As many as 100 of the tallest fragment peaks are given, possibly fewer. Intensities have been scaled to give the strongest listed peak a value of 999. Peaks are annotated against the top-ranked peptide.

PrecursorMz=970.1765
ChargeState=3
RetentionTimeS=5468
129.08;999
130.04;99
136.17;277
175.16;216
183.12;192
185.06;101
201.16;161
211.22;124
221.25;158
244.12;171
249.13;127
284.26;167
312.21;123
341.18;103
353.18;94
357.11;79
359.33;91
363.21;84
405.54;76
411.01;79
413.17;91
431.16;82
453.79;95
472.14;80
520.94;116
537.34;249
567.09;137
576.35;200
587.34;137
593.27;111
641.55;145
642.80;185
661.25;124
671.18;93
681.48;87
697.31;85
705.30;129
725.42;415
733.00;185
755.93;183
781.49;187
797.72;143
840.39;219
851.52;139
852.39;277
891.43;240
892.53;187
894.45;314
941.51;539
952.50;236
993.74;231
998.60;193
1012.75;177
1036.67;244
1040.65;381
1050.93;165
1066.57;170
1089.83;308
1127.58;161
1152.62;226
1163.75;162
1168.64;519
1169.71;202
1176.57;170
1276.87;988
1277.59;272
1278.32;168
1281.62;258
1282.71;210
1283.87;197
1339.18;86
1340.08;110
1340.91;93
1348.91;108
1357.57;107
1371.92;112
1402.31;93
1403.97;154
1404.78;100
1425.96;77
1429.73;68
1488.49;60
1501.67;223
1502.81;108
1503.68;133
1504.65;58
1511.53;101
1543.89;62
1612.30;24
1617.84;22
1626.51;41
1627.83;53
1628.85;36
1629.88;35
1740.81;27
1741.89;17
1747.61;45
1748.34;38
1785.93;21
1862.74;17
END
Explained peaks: 175.16 (y1), 725.42 (y6), 363.21 (y6²⁺), 840.39 (y7), 941.51 (y8), 1040.65 (y9), 520.94 (y9²⁺), 1168.64 (y10), 1281.62 (y11), 641.55 (y11²⁺), 1501.67 (y13), 1629.88 (y14), 993.74 (y17²⁺), 1163.75 (y20²⁺), 1276.87 (y22²⁺), 851.52 (y22³⁺), 894.45 (y23³⁺), 697.31 (b6), 1036.67 (b9), 576.35 (b10²⁺), 733.00 (b13²⁺), 1627.83 (b14), 211.22 (b2-H2O), 201.16 (a2), 136.17 (immonium Y), 1169.71 (y10 isotope), 1282.71 (y11 isotope), 1502.81 (y13 isotope), 1628.85 (b14 isotope)
ID: DLKPENLLIDQQGYIQVTDFGFAKR (secure, 99%)
Calculated mass: 2907.5131 Da
Error: -1.9 ppm
Backbone bonds with an ion: 17 of 24
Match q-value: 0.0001
Taxon: Mus musculus
Precursor neutral mass: 2907.508 Da
Order not fixed by the main ion series: D1-L2, P4-E5, F20-K24

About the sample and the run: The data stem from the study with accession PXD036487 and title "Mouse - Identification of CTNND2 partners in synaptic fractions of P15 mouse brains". Taxon: Mus musculus. Sample details: strain: Swiss; material: brain synaptic membrane fraction; time: postnatal day 15. Protease: trypsin. Mass spectrometer: Orbitrap Fusion. Fragmentation method: HCD. Fragment masses are of low resolution, good to about 0.5 m/z.